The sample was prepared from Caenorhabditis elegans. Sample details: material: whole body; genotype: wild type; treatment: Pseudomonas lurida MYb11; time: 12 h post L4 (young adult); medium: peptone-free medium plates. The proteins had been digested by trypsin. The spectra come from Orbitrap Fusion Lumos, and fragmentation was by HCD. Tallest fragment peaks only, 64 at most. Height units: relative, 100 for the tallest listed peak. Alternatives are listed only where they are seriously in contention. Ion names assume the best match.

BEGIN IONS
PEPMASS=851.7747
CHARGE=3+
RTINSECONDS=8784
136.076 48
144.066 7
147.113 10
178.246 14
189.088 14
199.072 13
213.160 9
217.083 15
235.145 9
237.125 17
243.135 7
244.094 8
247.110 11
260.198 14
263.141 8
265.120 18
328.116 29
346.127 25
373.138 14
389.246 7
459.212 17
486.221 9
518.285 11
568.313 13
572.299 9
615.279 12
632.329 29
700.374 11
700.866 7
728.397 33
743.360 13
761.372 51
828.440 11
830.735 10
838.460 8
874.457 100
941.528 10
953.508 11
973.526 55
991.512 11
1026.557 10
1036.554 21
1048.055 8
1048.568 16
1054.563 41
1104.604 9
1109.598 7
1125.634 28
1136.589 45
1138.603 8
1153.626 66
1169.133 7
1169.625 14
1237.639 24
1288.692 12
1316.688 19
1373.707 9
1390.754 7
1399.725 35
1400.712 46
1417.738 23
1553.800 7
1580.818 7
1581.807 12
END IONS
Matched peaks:
147.11	y1
260.20	y2
389.25	y3
518.29	y4
632.33	y5
761.37	y6
874.46	y7
973.53	y8
1136.59	y9
1237.64	y10
1400.71	y11
991.51	y16^2
1048.06	y17^2
1104.60	y18^2
1169.13	y19^2
217.08	b2
346.13	b3
459.21	b4
572.30	b5
728.40	b6
953.51	b8
1054.56	b9
1153.63	b10
1316.69	b11
1417.74	b12
1580.82	b13
743.36	y6-H2O
199.07	b2-H2O
328.12	b3-H2O
1036.55	b9-H2O
568.31	b10-H2O^2
1399.73	b12-H2O
700.37	b12-H2O^2
700.87	b12-NH3^2
189.09	a2
1026.56	a9
1125.63	a10
1288.69	a11
213.16	VL internal
235.15	VY-CO internal
237.13	YT-CO internal
243.14	EL internal
244.09	EN internal
247.11	YT-H2O internal
263.14	VY internal
265.12	YT internal
373.14	ENE internal
486.22	LENE internal
136.08	imm(Y)
1169.63	y19^2 iso1
Leading candidate: DTELIRPQTVYTYVLENEELK [high]
Chemical formula: C114H181N27O39
Share of listed intensity explained: 89%
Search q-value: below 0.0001
Precursor neutral mass: 2552.302 Da
Residues whose order the peaks leave open: D1-T2, P7-Q8